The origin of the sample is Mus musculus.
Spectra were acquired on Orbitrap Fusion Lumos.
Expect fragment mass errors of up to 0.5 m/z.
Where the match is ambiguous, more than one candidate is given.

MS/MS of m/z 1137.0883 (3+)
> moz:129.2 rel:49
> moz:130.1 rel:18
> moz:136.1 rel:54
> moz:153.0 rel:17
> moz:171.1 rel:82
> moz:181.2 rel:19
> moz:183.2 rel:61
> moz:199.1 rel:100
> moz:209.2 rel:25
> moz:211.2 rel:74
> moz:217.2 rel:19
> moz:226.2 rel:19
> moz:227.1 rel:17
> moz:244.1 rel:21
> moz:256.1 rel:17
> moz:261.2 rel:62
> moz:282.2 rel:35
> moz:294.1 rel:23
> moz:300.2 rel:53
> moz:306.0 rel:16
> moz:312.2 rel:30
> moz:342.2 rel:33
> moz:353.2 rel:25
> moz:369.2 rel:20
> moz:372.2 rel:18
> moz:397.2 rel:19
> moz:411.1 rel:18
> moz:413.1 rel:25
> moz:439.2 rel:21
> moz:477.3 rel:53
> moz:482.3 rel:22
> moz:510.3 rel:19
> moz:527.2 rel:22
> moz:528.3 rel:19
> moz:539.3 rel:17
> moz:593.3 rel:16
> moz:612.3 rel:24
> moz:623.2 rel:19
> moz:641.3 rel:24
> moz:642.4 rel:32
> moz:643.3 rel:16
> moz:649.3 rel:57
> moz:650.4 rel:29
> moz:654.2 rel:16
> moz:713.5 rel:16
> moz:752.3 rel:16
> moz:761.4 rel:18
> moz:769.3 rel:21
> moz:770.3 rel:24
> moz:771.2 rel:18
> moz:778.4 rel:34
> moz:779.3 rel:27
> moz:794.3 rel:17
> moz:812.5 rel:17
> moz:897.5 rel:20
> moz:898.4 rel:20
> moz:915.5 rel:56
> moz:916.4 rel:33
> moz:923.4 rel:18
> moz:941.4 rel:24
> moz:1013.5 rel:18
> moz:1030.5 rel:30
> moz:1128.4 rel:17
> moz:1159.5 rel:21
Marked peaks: no ion series assigned
Potential peptides: no peptide assigned